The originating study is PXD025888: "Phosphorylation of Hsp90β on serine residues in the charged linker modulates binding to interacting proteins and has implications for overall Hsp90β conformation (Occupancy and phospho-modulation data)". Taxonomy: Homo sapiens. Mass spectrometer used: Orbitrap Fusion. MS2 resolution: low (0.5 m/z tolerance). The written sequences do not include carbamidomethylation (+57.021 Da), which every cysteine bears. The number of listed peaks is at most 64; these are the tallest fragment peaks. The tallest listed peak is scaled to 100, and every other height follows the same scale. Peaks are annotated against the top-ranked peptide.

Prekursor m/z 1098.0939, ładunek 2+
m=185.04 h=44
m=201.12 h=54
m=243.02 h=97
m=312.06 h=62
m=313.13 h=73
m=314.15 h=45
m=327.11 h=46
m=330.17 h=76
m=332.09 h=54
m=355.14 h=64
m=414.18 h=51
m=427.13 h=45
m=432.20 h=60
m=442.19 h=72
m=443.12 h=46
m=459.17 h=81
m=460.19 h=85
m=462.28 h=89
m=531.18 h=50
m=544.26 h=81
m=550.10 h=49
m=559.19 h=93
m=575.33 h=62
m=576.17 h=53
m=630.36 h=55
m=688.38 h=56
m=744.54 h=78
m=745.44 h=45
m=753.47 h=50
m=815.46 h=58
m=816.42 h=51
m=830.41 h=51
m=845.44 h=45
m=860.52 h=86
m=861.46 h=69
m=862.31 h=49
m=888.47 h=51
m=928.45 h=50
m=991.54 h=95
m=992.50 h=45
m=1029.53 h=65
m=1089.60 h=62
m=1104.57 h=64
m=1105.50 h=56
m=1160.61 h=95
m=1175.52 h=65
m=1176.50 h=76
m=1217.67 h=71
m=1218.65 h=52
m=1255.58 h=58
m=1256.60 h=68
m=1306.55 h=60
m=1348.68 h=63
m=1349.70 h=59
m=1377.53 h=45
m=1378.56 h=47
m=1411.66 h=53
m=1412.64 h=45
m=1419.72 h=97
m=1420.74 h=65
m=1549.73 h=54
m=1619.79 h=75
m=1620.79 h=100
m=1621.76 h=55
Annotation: 462.28 is y4, 575.33 is y5 +L, 688.38 is y6 +I, 860.52 is y8 +AT, 991.54 is y9 +M, 1104.57 is y10 +L, 1217.67 is y11 +L, 1348.68 is y12 +M, 1419.72 is y13 +A, 1619.79 is y15 +AE, 243.02 is b2 +QN, 330.17 is b3 +S, 1620.79 is b15, 312.06 is b3-H2O, 459.17 is b4-H2O, 559.19 is b5-NH3, 992.50 is y9 isotope, 1105.50 is y10 isotope, 1218.65 is y11 isotope, 1349.70 is y12 isotope, 1420.74 is y13 isotope, 1621.76 is b15 isotope
Proposed sequence: QNSFVAEAMLLMATILHLGK(+8.01) (confidence 99%)
Modifications: a heavy SILAC label on K20
Chemical formula: C92[13C]6H163N23[15N]2O27S2
Monoisotopic mass: 2194.1734 Da
Mass error: -0.1 ppm
Cleavages seen: 12 of 19
Species: Homo sapiens
Observed mass: 2194.173 Da